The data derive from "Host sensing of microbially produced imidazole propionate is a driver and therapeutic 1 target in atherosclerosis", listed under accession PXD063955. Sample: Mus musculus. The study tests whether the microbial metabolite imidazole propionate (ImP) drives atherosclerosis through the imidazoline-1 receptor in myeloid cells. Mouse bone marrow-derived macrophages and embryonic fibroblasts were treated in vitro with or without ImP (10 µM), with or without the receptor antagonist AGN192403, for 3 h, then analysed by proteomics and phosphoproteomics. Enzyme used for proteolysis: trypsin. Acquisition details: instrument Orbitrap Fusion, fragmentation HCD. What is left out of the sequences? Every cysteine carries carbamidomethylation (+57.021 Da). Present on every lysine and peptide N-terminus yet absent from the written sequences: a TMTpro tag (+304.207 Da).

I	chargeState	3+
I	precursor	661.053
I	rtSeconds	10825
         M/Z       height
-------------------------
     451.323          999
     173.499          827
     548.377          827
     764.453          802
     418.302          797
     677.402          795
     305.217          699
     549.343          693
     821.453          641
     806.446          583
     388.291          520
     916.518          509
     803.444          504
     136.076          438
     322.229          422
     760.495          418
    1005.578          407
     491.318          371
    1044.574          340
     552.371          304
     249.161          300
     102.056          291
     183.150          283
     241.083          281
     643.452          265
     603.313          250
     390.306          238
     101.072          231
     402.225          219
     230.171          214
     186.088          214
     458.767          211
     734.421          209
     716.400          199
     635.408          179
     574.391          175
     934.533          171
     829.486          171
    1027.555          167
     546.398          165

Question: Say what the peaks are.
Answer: y1 = 451.323 | y2 = 548.377 | b3 = 677.402 | whole tag = 305.217 | b5 = 821.453 | b5-H2O = 803.444 | b7 = 1005.578 | b2 = 491.318 | Q immonium = 101.072 | b4 = 734.421 | y3 = 635.408 | b6 = 934.533

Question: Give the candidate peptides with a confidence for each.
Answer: SVWGSLAVQNSPK
Probability: 0.99

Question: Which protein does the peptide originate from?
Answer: Negative elongation factor E (Nelfe, P19426), residues 347 to 359.

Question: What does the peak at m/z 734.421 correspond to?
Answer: That peak, m/z 734.421, is b4: the first 4 residues (SVWG), charge 1+.